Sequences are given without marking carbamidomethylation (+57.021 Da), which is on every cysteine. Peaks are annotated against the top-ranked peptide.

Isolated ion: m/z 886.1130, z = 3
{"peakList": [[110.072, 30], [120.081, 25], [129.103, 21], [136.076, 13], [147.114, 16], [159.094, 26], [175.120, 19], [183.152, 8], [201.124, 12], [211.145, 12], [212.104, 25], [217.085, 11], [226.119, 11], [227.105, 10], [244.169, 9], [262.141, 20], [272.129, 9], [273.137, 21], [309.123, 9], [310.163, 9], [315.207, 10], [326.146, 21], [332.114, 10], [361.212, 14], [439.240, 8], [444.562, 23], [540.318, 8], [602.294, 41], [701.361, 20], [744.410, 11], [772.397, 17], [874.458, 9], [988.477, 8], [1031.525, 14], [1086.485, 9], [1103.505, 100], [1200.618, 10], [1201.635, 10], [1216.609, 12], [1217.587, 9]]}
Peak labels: y1 +K 147.114, y2 +D 262.141, y3 +V 361.212, y8 874.458, b5 602.294, b6 +V 701.361, b7 +A 772.397, b9 +SE 988.477, b10 +D 1103.505, y1-H2O 129.103, b10-NH3 1086.485, a7 744.410, int(AEA) 272.129, int(PNN) 326.146, int(SED) 332.114
Interpretation: RTQTDVASEDIPNNLQEAEALVDK (high, 90%)
Modifications: none; Monoisotopic mass: 2655.2988 Da; Backbone bonds with an ion: 9 of 23; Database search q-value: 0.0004; Stretches of unproven order: R1-D5, S8-E9, I11-Q16, E17-L21

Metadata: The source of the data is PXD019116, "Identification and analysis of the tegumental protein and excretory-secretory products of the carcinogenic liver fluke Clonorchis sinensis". The study covers Rattus norvegicus and Clonorchis sinensis. The sample: time: adult stage. Cleavage enzyme: trypsin. MS/MS acquired on LTQ Orbitrap Elite.